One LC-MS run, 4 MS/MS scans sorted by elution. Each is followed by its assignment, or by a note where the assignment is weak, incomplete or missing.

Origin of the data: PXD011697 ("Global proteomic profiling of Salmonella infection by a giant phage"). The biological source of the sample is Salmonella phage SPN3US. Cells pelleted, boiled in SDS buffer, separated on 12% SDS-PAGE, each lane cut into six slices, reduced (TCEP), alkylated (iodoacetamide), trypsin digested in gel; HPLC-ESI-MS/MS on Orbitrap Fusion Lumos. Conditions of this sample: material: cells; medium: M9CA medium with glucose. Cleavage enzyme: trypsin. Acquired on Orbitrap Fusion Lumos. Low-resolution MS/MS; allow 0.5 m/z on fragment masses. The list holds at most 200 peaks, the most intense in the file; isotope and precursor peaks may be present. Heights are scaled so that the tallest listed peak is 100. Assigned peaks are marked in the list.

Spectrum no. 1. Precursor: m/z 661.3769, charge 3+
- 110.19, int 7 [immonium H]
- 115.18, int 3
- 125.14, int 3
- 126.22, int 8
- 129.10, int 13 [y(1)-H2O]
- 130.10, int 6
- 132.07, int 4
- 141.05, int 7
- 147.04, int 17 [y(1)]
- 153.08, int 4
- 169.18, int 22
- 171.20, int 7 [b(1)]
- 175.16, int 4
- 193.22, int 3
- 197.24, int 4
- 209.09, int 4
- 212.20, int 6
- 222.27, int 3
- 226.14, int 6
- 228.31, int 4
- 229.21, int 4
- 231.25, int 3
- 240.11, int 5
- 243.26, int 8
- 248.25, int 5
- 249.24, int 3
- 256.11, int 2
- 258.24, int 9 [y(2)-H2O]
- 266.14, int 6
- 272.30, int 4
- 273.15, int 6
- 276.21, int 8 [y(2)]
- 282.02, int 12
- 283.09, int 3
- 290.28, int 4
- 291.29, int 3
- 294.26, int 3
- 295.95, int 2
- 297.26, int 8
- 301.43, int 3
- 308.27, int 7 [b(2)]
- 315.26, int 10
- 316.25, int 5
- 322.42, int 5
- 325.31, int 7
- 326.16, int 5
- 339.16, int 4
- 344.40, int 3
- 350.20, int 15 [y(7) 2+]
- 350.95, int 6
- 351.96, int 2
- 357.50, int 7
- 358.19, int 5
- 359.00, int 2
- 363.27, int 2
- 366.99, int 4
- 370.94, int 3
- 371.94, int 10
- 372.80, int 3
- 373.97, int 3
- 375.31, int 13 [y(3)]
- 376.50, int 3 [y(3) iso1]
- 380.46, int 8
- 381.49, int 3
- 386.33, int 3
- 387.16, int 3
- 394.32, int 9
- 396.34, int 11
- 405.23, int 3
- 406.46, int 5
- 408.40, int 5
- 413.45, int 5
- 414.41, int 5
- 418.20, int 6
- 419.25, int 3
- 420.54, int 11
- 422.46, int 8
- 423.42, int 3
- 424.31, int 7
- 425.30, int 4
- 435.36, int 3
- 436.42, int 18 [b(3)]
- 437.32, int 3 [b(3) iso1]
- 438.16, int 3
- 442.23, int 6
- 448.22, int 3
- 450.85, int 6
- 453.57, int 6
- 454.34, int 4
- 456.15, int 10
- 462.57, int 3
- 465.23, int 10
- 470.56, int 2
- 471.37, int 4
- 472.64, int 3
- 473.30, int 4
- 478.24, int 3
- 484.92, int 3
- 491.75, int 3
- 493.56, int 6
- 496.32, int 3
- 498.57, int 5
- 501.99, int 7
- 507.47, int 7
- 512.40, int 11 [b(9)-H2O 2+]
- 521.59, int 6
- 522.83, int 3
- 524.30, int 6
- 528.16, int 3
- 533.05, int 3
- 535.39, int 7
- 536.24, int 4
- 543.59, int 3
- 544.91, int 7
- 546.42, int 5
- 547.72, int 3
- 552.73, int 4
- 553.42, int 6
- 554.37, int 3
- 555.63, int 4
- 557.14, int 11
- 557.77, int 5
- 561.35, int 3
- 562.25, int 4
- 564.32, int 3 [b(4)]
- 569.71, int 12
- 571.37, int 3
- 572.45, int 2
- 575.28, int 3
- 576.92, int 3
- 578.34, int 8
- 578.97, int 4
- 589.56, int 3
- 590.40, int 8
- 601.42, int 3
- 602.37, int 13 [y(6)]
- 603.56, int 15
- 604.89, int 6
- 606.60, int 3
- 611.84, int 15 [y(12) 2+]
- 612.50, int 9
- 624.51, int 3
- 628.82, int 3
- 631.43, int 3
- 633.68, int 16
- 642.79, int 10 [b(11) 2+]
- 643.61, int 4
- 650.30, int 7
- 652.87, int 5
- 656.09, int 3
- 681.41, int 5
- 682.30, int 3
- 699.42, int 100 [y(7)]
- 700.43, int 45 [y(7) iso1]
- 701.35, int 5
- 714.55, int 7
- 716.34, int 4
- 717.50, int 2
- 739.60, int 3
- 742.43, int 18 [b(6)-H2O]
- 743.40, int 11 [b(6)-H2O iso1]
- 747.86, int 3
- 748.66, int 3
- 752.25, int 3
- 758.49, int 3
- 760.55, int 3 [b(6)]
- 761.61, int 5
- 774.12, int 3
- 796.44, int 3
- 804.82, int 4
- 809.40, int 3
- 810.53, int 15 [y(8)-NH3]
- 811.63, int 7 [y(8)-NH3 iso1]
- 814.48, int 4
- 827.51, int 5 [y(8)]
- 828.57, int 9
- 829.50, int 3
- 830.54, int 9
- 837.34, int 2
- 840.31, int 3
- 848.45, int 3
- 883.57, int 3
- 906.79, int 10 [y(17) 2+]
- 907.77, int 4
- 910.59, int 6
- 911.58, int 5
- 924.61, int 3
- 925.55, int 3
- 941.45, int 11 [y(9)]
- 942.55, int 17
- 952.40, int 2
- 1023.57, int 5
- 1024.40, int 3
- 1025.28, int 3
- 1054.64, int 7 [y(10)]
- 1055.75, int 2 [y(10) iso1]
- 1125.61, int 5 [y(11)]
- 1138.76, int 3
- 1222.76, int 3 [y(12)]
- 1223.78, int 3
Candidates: {"(+42.01)-KHQKPVPALNQPGGIVEK": "fairly confident, 85%", "other": "doubtful, 15%"}
PTMs: acetylation on the N-terminus
Monoisotopic mass: 1981.1109 Da

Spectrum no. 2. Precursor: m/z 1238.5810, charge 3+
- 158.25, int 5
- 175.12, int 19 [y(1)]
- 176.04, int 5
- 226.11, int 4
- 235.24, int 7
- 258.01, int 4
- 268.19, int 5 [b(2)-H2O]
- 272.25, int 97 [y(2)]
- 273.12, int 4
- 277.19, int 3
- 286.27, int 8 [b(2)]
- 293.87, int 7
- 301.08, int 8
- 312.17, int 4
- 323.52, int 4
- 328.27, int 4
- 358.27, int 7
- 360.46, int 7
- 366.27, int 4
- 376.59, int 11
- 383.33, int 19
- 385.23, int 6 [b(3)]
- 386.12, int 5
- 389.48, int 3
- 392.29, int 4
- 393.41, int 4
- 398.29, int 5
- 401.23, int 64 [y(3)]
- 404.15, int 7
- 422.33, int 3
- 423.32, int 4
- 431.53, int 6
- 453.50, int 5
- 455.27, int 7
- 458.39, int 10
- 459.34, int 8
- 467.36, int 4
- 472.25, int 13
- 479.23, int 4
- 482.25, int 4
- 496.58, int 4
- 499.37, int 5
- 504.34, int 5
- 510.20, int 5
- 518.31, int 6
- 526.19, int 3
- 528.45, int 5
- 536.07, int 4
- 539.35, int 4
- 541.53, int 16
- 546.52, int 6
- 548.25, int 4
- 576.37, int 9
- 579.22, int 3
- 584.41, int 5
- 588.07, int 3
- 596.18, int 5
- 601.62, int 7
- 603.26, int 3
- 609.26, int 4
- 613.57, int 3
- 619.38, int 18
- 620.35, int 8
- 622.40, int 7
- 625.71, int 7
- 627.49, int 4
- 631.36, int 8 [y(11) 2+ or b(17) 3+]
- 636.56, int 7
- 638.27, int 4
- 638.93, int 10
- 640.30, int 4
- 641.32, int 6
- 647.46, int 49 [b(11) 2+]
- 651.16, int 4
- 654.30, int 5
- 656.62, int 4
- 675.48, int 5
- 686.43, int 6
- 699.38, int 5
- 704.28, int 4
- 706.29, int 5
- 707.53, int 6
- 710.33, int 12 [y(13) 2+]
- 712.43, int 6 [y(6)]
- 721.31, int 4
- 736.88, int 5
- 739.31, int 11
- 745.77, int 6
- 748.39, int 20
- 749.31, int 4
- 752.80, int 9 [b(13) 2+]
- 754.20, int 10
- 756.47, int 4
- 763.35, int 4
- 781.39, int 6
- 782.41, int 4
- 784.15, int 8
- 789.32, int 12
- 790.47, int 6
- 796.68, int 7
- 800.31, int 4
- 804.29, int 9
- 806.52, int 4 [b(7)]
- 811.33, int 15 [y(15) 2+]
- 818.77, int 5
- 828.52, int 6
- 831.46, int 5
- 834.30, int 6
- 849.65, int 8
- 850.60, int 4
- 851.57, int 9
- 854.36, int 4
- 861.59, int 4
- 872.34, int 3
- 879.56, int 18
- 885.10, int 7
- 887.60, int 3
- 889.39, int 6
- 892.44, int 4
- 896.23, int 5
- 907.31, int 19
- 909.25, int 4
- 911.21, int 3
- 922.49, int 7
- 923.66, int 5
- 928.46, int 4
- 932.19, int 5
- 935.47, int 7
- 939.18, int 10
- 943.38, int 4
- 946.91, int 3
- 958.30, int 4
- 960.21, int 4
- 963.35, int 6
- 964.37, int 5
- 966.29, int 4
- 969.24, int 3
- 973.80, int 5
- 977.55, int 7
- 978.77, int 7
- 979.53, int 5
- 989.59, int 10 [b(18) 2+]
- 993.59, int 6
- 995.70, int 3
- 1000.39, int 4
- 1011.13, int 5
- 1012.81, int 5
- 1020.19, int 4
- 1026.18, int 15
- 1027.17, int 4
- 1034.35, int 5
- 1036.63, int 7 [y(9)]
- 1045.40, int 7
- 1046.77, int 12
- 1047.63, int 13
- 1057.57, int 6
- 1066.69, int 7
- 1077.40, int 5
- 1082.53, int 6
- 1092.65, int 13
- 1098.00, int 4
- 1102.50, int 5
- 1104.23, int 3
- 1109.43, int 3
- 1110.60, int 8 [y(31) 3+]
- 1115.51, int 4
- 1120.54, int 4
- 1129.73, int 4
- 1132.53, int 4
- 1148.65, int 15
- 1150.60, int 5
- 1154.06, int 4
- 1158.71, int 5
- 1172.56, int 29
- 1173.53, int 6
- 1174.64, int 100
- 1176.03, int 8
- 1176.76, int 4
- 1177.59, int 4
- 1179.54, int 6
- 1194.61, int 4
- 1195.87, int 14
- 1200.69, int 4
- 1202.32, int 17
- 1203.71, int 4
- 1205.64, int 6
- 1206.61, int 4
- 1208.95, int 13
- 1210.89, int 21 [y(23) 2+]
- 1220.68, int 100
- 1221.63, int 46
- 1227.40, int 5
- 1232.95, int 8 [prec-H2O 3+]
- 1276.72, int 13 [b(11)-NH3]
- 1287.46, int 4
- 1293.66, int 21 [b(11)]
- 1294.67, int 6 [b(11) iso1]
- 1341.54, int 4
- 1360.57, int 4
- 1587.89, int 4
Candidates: {"REVRPPAGWEDPNGTNNSDSN(+0.98)GTPQAPRPVDEPR": "fairly confident, 90%"}
PTMs: deamidation on N21
Monoisotopic mass: 3712.7214 Da

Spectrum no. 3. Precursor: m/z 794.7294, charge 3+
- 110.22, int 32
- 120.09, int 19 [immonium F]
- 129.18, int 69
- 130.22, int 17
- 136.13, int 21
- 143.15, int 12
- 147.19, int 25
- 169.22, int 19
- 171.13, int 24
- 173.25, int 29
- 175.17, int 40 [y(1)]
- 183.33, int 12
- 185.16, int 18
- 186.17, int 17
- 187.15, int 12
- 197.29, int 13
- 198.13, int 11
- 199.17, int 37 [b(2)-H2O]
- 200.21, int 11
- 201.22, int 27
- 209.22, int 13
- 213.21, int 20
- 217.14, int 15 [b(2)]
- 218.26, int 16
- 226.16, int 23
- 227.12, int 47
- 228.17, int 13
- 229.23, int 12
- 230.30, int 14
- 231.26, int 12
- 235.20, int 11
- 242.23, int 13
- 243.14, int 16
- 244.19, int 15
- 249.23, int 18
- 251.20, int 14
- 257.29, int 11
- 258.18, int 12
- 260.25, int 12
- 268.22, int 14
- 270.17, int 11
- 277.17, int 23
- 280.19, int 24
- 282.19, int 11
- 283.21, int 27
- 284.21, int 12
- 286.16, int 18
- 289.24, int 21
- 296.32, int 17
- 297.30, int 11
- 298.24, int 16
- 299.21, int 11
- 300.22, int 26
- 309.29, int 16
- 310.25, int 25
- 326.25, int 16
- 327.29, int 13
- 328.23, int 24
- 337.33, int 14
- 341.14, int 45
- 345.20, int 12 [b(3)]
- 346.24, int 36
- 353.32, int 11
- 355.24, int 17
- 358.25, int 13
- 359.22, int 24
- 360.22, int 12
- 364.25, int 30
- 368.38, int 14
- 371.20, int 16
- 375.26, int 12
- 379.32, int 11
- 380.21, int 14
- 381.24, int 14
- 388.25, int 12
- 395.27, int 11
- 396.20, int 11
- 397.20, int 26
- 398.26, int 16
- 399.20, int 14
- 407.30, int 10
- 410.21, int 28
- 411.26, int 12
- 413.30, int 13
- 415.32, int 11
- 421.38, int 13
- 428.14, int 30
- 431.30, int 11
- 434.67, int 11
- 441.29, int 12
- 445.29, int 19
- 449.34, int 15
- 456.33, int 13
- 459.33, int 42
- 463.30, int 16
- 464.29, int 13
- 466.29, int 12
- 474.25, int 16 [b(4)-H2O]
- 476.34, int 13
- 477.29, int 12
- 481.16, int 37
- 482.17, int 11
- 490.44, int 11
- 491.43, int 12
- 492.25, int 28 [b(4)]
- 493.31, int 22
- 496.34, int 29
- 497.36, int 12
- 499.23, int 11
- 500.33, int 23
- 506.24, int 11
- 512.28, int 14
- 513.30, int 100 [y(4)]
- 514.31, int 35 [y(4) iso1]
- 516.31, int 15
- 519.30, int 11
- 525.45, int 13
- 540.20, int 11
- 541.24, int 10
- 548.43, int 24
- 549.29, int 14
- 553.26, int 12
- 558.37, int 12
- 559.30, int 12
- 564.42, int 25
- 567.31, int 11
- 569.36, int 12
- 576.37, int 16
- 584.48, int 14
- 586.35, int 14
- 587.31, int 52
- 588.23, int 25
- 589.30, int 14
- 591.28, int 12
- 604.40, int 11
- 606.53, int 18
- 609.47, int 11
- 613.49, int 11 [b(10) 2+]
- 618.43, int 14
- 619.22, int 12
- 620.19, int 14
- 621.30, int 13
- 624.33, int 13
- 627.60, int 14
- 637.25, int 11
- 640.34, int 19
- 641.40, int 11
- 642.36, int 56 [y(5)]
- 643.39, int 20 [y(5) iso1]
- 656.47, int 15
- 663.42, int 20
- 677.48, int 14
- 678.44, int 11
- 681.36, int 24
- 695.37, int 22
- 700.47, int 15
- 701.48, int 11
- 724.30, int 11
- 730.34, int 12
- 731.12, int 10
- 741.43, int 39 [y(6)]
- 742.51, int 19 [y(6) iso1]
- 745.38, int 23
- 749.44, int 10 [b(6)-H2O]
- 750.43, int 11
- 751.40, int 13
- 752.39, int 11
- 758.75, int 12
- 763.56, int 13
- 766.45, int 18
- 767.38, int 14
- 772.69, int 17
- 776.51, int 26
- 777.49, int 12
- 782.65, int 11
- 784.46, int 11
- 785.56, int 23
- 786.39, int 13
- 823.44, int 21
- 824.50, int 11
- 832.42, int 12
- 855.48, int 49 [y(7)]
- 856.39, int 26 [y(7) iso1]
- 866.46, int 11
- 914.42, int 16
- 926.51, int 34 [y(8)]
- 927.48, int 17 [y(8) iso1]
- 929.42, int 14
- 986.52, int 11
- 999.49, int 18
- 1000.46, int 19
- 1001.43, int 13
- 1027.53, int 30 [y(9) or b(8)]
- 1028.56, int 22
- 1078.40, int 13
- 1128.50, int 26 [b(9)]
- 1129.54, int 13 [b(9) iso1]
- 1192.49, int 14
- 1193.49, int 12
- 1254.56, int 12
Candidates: {"TDKFKFEMTPETANVEPQIR with an M+1 precursor": "leaning, 75%", "TDKFKFEMTPETAN(+0.98)VEPQIR": "doubtful, 20%"}

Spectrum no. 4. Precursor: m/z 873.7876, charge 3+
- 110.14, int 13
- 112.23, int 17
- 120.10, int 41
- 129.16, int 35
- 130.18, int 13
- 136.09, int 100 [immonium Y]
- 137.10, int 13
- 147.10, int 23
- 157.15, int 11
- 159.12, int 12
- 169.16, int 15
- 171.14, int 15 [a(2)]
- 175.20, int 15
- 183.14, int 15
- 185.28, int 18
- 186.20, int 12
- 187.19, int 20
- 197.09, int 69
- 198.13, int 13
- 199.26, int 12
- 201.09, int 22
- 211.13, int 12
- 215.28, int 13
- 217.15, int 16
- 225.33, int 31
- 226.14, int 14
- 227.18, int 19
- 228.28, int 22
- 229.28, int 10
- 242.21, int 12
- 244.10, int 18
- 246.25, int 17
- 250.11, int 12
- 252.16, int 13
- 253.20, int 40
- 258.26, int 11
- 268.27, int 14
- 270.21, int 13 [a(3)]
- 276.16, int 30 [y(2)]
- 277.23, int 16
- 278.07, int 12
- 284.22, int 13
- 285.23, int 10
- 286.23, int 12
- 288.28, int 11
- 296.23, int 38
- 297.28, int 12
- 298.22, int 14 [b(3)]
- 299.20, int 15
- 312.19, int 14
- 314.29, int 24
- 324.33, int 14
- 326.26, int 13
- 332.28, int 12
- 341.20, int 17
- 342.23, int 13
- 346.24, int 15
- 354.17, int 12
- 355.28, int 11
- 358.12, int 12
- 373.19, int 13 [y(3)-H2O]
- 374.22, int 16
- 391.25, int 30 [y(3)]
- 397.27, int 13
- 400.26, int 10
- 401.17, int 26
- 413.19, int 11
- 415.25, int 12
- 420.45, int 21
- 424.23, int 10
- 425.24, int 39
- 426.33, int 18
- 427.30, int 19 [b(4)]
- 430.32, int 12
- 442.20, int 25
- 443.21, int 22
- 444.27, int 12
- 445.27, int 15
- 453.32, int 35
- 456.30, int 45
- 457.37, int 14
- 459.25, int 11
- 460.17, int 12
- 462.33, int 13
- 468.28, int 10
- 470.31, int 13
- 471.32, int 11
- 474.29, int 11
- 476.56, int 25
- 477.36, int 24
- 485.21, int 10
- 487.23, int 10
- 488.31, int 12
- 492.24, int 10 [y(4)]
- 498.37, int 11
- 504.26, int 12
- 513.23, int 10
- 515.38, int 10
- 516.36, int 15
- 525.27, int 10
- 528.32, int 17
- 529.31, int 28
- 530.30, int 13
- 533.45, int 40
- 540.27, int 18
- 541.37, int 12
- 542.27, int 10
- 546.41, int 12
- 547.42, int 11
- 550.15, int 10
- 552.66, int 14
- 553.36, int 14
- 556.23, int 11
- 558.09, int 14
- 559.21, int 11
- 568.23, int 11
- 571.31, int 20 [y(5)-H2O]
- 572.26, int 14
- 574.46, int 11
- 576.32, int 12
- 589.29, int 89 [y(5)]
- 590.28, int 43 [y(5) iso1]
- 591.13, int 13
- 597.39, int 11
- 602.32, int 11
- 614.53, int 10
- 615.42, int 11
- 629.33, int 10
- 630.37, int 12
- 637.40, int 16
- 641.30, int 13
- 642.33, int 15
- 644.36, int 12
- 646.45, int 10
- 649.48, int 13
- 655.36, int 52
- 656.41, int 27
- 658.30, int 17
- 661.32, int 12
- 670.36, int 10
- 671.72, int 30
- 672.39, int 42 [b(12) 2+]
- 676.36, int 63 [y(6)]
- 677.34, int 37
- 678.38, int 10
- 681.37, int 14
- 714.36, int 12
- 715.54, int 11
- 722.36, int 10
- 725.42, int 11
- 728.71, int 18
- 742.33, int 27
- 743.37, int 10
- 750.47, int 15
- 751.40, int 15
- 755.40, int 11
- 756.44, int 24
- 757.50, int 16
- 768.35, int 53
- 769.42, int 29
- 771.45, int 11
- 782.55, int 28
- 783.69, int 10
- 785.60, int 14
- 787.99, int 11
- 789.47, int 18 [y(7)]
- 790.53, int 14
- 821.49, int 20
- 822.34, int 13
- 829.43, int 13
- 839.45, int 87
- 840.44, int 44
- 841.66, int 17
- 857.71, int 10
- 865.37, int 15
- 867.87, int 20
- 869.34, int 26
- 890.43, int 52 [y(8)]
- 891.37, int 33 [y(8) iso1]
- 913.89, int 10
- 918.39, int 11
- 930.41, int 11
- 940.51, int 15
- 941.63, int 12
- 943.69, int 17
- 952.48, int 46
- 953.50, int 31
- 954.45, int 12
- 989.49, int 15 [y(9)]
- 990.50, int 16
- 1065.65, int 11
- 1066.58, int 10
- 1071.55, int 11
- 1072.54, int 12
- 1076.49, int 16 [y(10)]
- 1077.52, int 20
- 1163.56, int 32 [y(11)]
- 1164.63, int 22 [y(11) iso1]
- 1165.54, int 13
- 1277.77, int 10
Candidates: {"(+27.99)-LGVENDIALLNYLSSVTLSPTDKE": "tentative, 55%", "other": "tentative, 45%"}